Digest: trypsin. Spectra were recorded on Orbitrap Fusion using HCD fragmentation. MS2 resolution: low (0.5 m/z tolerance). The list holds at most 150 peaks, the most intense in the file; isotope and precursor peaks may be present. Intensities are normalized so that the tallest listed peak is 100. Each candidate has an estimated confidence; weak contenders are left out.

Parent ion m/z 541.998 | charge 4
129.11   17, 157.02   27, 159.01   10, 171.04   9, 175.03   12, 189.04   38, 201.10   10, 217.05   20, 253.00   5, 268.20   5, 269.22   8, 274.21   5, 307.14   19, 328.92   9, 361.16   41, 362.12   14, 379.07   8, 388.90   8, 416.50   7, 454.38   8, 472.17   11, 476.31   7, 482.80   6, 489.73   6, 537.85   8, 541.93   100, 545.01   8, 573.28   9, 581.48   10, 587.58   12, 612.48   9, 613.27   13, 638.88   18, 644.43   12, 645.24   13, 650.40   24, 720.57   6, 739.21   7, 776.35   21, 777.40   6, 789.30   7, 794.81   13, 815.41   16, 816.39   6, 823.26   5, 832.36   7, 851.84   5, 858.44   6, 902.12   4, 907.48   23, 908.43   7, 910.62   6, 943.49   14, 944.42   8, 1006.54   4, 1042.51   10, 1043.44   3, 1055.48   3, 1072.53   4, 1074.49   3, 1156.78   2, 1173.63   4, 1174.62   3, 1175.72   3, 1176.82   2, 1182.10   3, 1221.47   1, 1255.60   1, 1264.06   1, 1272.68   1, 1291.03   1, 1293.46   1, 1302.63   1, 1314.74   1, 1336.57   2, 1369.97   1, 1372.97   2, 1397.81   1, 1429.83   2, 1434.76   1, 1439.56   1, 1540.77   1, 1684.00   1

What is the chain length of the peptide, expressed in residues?
Number of residues: 17.

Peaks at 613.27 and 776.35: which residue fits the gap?
The observed gap, 163.08, agrees with the residue mass of tyrosine (Y), 163.06.

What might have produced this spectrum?
SEDTAREIEQVMYHDWR
Certainty: 99%

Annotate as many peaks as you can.
175.03: y1 +R
361.16: y2 +W
476.31: y3 +D
613.27: y4 +H
307.14: y4++
776.35: y5 +Y
388.90: y5++
907.48: y6 +M
454.38: y6++
1006.54: y7 +V
379.07: y8+++ +Q
650.40: y15+++
217.05: b2 +SE
789.30: b7
157.02: y1-H2O
189.04: a2
537.85: precursor-H2O++++
159.01: immonium W
362.12: y2 iso1
777.40: y5 iso1

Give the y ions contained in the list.
y1, y2, y3, y4, y5, y6, y7, y8 and y15.